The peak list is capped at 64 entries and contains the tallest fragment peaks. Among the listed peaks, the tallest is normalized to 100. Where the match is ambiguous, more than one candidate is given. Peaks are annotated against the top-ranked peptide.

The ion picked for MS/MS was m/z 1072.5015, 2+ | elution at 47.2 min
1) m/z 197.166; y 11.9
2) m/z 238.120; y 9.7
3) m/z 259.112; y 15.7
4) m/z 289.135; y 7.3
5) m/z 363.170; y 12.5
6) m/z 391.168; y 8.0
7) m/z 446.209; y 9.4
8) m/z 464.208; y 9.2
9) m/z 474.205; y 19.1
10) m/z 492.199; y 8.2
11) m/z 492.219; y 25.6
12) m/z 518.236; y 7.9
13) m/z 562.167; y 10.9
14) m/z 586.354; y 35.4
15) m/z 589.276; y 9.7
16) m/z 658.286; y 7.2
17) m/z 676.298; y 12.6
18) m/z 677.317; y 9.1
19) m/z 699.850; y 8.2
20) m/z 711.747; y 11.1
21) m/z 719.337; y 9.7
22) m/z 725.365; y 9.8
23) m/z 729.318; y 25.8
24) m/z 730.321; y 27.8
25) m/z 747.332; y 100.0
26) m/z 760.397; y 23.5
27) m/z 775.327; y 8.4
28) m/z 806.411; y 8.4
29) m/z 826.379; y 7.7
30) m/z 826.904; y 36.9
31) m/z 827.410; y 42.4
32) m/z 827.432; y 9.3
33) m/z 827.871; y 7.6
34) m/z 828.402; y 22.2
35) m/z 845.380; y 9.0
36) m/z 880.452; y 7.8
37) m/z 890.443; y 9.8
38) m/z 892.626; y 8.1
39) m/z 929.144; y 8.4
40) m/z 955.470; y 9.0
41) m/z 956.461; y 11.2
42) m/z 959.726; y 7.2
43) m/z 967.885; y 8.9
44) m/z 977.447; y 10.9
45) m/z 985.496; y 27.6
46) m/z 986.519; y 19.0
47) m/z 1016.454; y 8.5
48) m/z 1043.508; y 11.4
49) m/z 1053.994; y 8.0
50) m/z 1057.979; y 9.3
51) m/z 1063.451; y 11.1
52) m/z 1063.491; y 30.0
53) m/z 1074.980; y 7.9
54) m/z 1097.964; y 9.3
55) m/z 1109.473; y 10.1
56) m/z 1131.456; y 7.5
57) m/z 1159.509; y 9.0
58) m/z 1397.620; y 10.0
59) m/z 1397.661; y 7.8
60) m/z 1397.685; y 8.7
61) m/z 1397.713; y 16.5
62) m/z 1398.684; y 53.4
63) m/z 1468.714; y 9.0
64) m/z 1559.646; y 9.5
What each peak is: 586.354 y6; 760.397 y7 +C(+71.04); 985.496 y10 +PGA; 1397.685 y16; 1468.714 y17 +A; 826.904 y19^2 +PS; 955.470 y22^2 +GAE; 363.170 b4; 492.199 b5 +E; 676.298 b7 +PS; 747.332 b8 +A; 1159.509 b14; 474.205 b5-H2O; 658.286 b7-H2O; 729.318 b8-H2O; 826.379 b9-H2O; 719.337 a8; 1063.491 p-H2O^2; 827.410 y19^2 isotope
Leading candidate: SFGAEPSAPGGGGSPGAC(+71.04)PALGTK, probability 0.90
Modified residues: propionamide on C18 | Calculated mass: 2143.0004 Da | Mass error: -5.6 ppm | Bonds covered: 8 of 23 | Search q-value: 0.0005 | Observed mass: 2142.988 Da | Specificity: one end was not made by the enzyme | Residues whose order the peaks leave open: S1-F2, G3-A4, P6-S7, P9-S14, P15-A17, P19-K24

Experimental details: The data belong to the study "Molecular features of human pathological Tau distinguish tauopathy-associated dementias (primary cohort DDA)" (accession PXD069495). Sample: Homo sapiens. The sample: material: cerebral cortex; clinical group: chronic traumatic encephalopathy; extract: sarkosyl-insoluble fraction. Digestion was done with trypsin. These spectra were measured on timsTOF Pro.